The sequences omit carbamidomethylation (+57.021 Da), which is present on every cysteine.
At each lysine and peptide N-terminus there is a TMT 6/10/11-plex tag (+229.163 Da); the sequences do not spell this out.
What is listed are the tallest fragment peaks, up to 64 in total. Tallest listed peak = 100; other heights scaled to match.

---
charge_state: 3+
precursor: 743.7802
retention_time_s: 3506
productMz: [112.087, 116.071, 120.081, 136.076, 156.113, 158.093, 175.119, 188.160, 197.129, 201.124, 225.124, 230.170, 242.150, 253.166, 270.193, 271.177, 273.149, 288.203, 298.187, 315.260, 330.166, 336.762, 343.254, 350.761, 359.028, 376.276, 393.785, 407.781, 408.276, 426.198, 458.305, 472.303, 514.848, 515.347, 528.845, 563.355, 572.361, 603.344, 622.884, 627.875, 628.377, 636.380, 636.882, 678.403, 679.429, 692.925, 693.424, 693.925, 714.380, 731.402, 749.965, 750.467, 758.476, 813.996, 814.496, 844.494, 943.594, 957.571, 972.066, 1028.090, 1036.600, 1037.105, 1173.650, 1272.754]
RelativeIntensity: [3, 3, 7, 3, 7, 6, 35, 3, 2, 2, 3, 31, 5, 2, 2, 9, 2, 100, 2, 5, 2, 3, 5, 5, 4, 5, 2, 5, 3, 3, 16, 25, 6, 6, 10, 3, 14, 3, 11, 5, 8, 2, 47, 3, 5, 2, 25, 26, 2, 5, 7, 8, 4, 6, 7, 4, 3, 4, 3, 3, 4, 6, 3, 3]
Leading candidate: LKNELSELLQLSDIR
Probability correct: 0.99
Close rivals: -
PTMs: only the fixed ones
Elemental formula: C93[13C]8H175N23[15N]2O30
Precursor error: +1.9 ppm
Bonds covered: 12 of 14
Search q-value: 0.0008
Protein's organism: Mus musculus
Precursor neutral mass: 2228.319 Da
Fragment matches: 112.087 [R-NH3 immonium], 158.093 [y1-NH3], 175.119 [y1], 201.124 [int LS], 230.170 [whole tag], 242.150 [int LQ], 270.193 [y2-H2O], 271.177 [y2-NH3], 288.203 [y2], 315.260 [a1], 330.166 [int ELS], 343.254 [b1], 350.761 [b2^2+], 407.781 [b3^2+], 472.303 [b4^2+], 528.845 [b5^2+], 563.355 [b6-H2O^2+], 572.361 [b6^2+], 603.344 [y5], 627.875 [b7-H2O^2+], 628.377 [b7-H2O^2+ 13C], 636.882 [b7^2+], 693.424 [b8^2+], 693.925 [b8^2+ 13C], 714.380 [y6-NH3], 731.402 [y6], 749.965 [b9^2+], 750.467 [b9^2+ 13C], 813.996 [b10^2+], 814.496 [b10^2+ 13C], 844.494 [y7], 943.594 [b4], 957.571 [y8], 1173.650 [y10], 1272.754 [b7]

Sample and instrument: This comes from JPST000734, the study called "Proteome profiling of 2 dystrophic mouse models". The sample derives from Mus musculus. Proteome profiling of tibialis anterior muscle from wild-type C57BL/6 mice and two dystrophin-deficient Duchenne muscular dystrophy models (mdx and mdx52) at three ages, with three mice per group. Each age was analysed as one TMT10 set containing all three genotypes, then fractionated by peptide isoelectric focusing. Sample details: strain: C57BL/6 background; material: tibialis anterior muscle; health: mixed: healthy and Duchenne muscular dystrophy models; time: 16 weeks of age; multiplexed genotypes: wild type, mdx, mdx52 (3 mice each); fraction: IEF fraction 59. Proteins were cut into peptides with trypsin. Instrument: Q Exactive, HCD.